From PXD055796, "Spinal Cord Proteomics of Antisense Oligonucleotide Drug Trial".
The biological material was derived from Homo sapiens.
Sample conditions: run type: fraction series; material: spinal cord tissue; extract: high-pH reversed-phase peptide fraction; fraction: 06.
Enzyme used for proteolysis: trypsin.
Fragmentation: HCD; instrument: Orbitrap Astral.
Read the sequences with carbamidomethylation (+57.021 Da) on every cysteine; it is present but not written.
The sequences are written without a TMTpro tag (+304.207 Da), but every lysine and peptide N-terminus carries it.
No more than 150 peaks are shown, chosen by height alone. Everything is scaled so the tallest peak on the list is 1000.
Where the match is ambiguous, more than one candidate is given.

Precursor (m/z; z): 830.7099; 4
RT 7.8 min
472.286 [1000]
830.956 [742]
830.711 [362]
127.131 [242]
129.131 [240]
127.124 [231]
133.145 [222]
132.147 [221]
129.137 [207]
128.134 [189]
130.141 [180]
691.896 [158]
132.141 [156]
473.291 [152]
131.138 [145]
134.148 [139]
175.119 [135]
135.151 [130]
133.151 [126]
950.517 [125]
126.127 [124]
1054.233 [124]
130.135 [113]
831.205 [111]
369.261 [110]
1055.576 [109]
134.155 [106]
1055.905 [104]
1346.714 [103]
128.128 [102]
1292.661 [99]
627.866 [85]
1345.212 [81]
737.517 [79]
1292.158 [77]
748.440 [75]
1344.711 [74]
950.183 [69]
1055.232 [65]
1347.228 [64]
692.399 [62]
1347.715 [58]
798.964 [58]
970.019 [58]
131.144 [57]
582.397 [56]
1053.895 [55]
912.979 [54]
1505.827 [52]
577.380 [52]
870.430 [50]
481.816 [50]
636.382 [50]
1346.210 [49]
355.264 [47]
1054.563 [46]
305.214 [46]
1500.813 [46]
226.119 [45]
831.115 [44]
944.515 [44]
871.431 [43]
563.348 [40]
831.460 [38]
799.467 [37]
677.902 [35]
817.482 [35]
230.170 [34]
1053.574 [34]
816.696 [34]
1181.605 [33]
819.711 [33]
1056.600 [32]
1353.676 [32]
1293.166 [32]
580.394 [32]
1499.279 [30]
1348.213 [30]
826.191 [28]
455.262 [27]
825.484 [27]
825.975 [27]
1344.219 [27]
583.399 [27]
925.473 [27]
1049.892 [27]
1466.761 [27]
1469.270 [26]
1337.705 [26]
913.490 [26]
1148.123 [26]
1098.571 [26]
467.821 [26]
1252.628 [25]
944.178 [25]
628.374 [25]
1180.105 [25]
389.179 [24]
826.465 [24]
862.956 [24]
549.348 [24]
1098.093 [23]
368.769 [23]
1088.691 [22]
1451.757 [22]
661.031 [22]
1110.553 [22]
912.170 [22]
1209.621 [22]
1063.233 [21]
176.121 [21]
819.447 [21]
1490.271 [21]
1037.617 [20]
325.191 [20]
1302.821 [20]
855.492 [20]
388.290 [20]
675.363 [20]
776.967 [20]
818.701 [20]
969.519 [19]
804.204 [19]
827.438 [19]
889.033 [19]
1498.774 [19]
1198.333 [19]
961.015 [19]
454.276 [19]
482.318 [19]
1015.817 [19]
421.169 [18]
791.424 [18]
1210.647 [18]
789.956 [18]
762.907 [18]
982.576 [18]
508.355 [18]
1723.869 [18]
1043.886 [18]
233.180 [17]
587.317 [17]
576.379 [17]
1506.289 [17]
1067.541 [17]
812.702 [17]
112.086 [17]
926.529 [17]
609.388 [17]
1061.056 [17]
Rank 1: KPQYEQLTAAGQGILSRPGEDPSLR
Probability correct: 99%
Elemental formula: C133[13C]14H241N37[15N]4O45
Calculated mass: 3318.8181 Da
Mass error: -2.3 ppm
Intensity explained: 71%
Bond coverage: 13 of 24
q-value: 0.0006
Protein match: Dystonin (DST, Q03001)
Location: 4679-4703
Protein's organism: Homo sapiens
Fragment ions: 112.086 imm. R-NH3, 126.127 reporter, 127.124 reporter, 127.131 reporter, 128.128 reporter, 128.134 reporter, 129.131 reporter, 129.137 reporter, 130.135 reporter, 130.141 reporter, 131.138 reporter, 131.144 reporter, 132.141 reporter, 132.147 reporter, 133.145 reporter, 133.151 reporter, 134.148 reporter, 134.155 reporter, 135.151 reporter, 175.119 y1+, 176.121 y1+ M+1, 226.119 int(PQ), 305.214 intact tag, 369.261 b1++, 389.179 int(PQY), 421.169 int(QYE), 454.276 y4-H2O+, 455.262 y4-NH3+, 472.286 y4+, 473.291 y4+ M+1, 481.816 b3++, 482.318 b3++ M+1, 563.348 b4++, 587.317 y5+, 627.866 b5++, 691.896 b6++, 692.399 b6++ M+1, 737.517 b1+, 748.440 b7++, 762.907 y14++, 789.956 b8-H2O++, 791.424 y15++, 798.964 b8++, 799.467 b8++ M+1, 825.484 b9-H2O++, 825.975 b9-NH3++, 830.711 p++++, 830.956 p++++ M+1, 831.205 p++++ M+2, 831.460 p++++ M+3, 870.430 y8+, 871.431 y8+ M+1, 912.979 y18++, 950.183 b21+++, 950.517 b21+++ M+1, 961.015 y19-NH3++, 969.519 y19++, 1209.621 y11-NH3+, 1292.158 y24++, 1292.661 y24++ M+1, 1293.166 y24++ M+2